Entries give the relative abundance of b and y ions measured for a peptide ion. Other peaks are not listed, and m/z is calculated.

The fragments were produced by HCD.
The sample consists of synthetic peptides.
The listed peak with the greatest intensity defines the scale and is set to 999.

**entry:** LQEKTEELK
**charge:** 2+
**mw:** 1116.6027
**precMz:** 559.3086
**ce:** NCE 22
Mass,I(rel),label
147.1128,224,y1
242.1499,582,b2
260.1969,999,y2
371.1925,167,b3
389.2395,80,y3
438.7373,84,y7²⁺
486.2558,31,b8²⁺
502.7666,328,y8²⁺
619.3297,189,y5
729.3777,118,b6
747.4247,205,y6
858.4203,890,b7
876.4673,907,y7
971.5044,299,b8
END

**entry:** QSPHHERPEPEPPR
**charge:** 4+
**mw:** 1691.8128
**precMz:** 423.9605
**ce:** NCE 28
Mass,I(rel),label
175.1190,160,y1
185.1159,136,y3²⁺
216.0979,8,b2
272.1717,244,y2
298.1635,43,y5²⁺
369.2245,999,y3
415.2108,720,y10³⁺
460.8971,181,y11³⁺
489.2618,62,y8²⁺
493.2480,222,y12³⁺
498.2671,37,y4
522.2587,128,y13³⁺
553.7831,194,y9²⁺
587.2685,12,b5
595.3198,124,y5
622.3126,400,y10²⁺
690.8420,58,y11²⁺
739.3684,11,y12²⁺
821.4152,28,y7
END

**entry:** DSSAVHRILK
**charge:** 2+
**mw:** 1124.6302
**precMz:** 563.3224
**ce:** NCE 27
Mass,I(rel),label
147.1128,841,y1
361.1354,357,b4
433.7276,477,b8²⁺
462.2929,351,y8²⁺
490.2696,669,b9²⁺
505.8089,999,y9²⁺
529.3820,526,y4
666.4410,885,y5
753.3638,349,b7
765.5094,457,y6
END

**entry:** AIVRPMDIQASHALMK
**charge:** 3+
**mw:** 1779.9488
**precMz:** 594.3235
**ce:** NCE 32
Mass,I(rel),label
147.1128,225,y1
185.1284,126,b2
278.1533,105,y2
300.1703,46,y5²⁺
343.6863,43,y6²⁺
379.2049,51,y7²⁺
391.2374,48,y3
392.2127,62,b7²⁺
440.2980,61,b4
448.7548,51,b8²⁺
462.2745,95,y4
499.7762,74,y9²⁺
512.7841,45,b9²⁺
548.3026,26,b10²⁺
660.3481,334,b12²⁺
668.3912,37,b6
671.3363,25,y12²⁺
686.3654,245,y6
695.8666,319,b13²⁺
749.3868,67,y13²⁺
752.4086,216,b14²⁺
757.4025,408,y7
783.4182,999,b7
798.9211,347,y14²⁺
817.9289,67,b15²⁺
855.4631,32,y15²⁺
885.4611,118,y8
896.5023,359,b8
998.5452,25,y9
1024.5608,62,b9
1095.5979,31,b10
1182.6300,68,b11
END

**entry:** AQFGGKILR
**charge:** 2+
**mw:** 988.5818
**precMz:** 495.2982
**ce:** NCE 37
Mass,I(rel),label
175.1190,258,y1
200.1030,548,b2
265.1947,17,y4²⁺
288.2030,118,y2
293.7054,43,y5²⁺
322.2161,171,y6²⁺
347.1714,20,b3
395.7503,217,y7²⁺
401.2871,179,y3
404.1928,2,b4
459.7796,12,y8²⁺
461.2143,2,b5
529.3820,60,y4
586.4035,158,y5
643.4250,771,y6
702.3933,4,b7
790.4934,999,y7
918.5519,10,y8
END

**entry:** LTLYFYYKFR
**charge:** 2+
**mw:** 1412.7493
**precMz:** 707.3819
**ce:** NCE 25
Mass,I(rel),label
175.1190,77,y1
215.1390,313,b2
322.1874,158,y2
328.2231,155,b3
450.2823,94,y3
462.2423,118,y6²⁺
491.2864,127,b4
543.7740,513,y7²⁺
600.3160,999,y8²⁺
613.3456,250,y4
650.8398,507,y9²⁺
776.4090,637,y5
923.4774,993,y6
1086.5408,746,y7
1199.6248,415,y8
1239.6449,54,b9
1300.6725,70,y9
END

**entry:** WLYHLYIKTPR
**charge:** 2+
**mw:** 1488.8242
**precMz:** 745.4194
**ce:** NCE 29
Mass,I(rel),label
175.1190,56,y1
272.1717,567,y2
300.1707,349,b2
373.2194,229,y3
445.7766,15,y7²⁺
463.2340,86,b3
501.3144,244,y4
514.3060,637,y8²⁺
595.8376,887,y9²⁺
600.2929,197,b4
614.3984,233,y5
652.3797,264,y10²⁺
713.3770,261,b5
777.4617,999,y6
876.4403,118,b6
890.5458,773,y7
989.5244,129,b7
1027.6047,476,y8
1117.6193,20,b8
1190.6681,420,y9
1303.7521,23,y10
END

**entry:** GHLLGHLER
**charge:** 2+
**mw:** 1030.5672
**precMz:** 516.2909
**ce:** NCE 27
Mass,I(rel),label
175.1190,184,y1
195.0876,999,b2
304.1616,44,y2
308.1717,793,b3
417.2456,61,y3
419.2507,103,y7²⁺
421.2558,174,b4
478.2773,70,b5
487.7802,115,y8²⁺
554.3045,145,y4
611.3260,713,y5
615.3362,33,b6
724.4100,831,y6
728.4202,25,b7
837.4941,787,y7
857.4628,69,b8
END

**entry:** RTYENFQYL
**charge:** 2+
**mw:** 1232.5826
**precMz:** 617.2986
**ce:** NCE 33
Mass,I(rel),label
132.1019,126,y1
295.1652,374,y2
406.1903,71,b6²⁺
421.2194,141,b3
550.2620,190,b4
664.3049,881,b5
811.3734,351,b6
939.4319,999,b7
1102.4952,76,b8
END

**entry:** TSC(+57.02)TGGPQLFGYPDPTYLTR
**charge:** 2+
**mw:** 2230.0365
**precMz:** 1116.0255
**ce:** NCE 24
Mass,I(rel),label
175.1190,68,y1
276.1666,116,y2
349.1176,15,b3
389.2507,120,y3
450.1653,20,b4
507.1868,18,b5
552.3140,55,y4
564.2083,40,b6
653.3617,11,y5
750.4145,518,y6
789.3196,90,b8
834.4250,170,y14²⁺
862.9358,56,y15²⁺
865.4414,27,y7
891.4465,51,y16²⁺
902.4036,202,b9
941.9703,72,y17²⁺
962.4942,999,y8
1021.9857,84,y18²⁺
1049.4720,150,b10
1106.4935,58,b11
1125.5575,182,y9
1182.5790,671,y10
1269.5569,222,b12
1329.6473,559,y11
1442.7314,161,y12
1481.6366,47,b14
1570.7900,20,y13
1667.8428,106,y14
1724.8643,48,y15
1781.8857,54,y16
1842.8003,15,b17
1882.9333,18,y17
1955.8844,17,b18
END

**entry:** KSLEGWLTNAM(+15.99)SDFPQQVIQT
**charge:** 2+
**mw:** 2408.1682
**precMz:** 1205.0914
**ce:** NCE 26
Mass,I(rel),label
248.1241,245,y2
361.2082,215,y3
458.2609,108,b4
515.2824,36,b5
588.3351,101,y5
701.3617,199,b6
813.4465,520,y7
814.4457,452,b7
911.4274,73,b16²⁺
915.4935,207,b8
960.5149,146,y8
975.4567,463,b17²⁺
1024.9910,999,b18²⁺
1029.5364,122,b9
1081.5330,328,b19²⁺
1100.5735,115,b10
1145.5623,191,b20²⁺
1247.6089,134,b11
1449.6678,68,b13
1596.7363,98,b14
END

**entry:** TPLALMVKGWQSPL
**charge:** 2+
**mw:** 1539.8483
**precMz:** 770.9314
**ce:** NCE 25
Mass,I(rel),label
132.1019,8,y1
199.1077,88,b2
229.1547,999,y2
312.1918,172,b3
316.1867,347,y3
383.2289,274,b4
408.2242,3,y7²⁺
444.2453,30,y4
496.3130,183,b5
549.3124,7,b10²⁺
613.3417,30,b11²⁺
627.3535,142,b6
630.3246,8,y5
656.8577,69,b12²⁺
671.8812,5,y12²⁺
687.3461,34,y6
705.3841,34,b13²⁺
720.4076,37,y13²⁺
726.4219,165,b7
815.4410,122,y7
854.5168,37,b8
911.5383,26,b9
914.5094,155,y8
1045.5499,207,y9
1097.6176,71,b10
1158.6340,162,y10
1225.6761,146,b11
1229.6711,106,y11
1312.7083,231,b12
1342.7551,44,y12
END

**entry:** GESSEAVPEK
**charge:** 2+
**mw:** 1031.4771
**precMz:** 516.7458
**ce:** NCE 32
Mass,I(rel),label
147.1128,78,y1
187.0713,330,b2
274.1034,51,b3
276.1554,43,y2
336.6818,3,y6²⁺
361.1354,6,b4
373.2082,999,y3
380.1978,15,y7²⁺
423.7138,12,y8²⁺
472.2766,104,y4
490.1780,5,b5
543.3137,162,y5
561.2151,18,b6
660.2835,9,b7
672.3563,136,y6
759.3883,155,y7
846.4203,340,y8
END